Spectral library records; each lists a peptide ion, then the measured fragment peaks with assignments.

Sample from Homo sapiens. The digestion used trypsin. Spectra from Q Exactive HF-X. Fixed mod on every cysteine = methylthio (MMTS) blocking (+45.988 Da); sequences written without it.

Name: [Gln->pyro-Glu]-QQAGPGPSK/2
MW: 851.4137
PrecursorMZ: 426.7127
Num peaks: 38
101.07 275 imm. Q
102.06 225
110.07 999
129.07 514
129.10 844 y1-H2O
130.09 460 y1-NH3
136.08 174
139.11 193
141.10 180
147.11 791 y1
155.08 276
158.04 139
158.09 241
167.08 170
175.12 616
178.05 215
183.11 303
185.09 229
186.03 168
190.87 224
208.88 281
212.10 274 a2
226.15 204
227.33 457
227.37 799
227.39 441
240.10 445 b2
244.17 328
249.10 196
266.12 168
311.13 204 b3
331.20 336 y3
388.22 190 y4
391.12 174
485.27 198 y5
542.30 166 y6
592.63 162
697.16 165
ID confidence: almost certain, 99%

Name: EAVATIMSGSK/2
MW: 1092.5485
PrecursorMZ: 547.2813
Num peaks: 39
110.07 235
121.37 104
129.10 133 y1-H2O
143.12 118
147.11 116 y1
155.08 213
166.06 179
173.09 368 a2
175.12 133
183.07 158 b2-H2O
193.03 105
201.09 504 b2
220.11 230
227.21 999
232.14 278
237.13 687
246.18 118
254.15 209
282.14 382 b3-H2O
284.16 222
291.17 138 y3
302.17 275
359.26 128
378.20 347 y4
423.69 112
435.20 122
501.24 115
509.24 466 y5
614.33 154
622.32 366 y6
626.86 110
723.37 587 y7
743.37 269
776.41 140
794.41 725 y8
805.41 160
856.45 627
857.45 221
893.47 235 y9
ID confidence: almost certain, 99%

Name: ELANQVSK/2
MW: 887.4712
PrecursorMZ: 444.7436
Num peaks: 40
100.08 127
101.07 260 imm. Q
102.06 270 a1
110.07 215
112.09 135
115.09 130
129.07 168
129.10 999 y1-H2O
130.09 348 y1-NH3
141.07 168
145.10 149
147.11 365 y1
155.08 149
157.13 133
158.09 262
175.12 619
183.15 256
184.11 216
186.09 148
197.13 534
199.18 639
215.14 578 a2
216.13 126 y2-H2O
226.08 141
234.15 337 y2
243.11 244
244.13 180
262.14 133
272.14 124
314.14 250 ANQ internal
328.16 181
333.21 143 y3
369.22 242
403.21 241
532.25 376
575.32 127 y5
643.27 159
646.35 195 y6
661.29 912
774.37 518
ID confidence: almost certain, 99%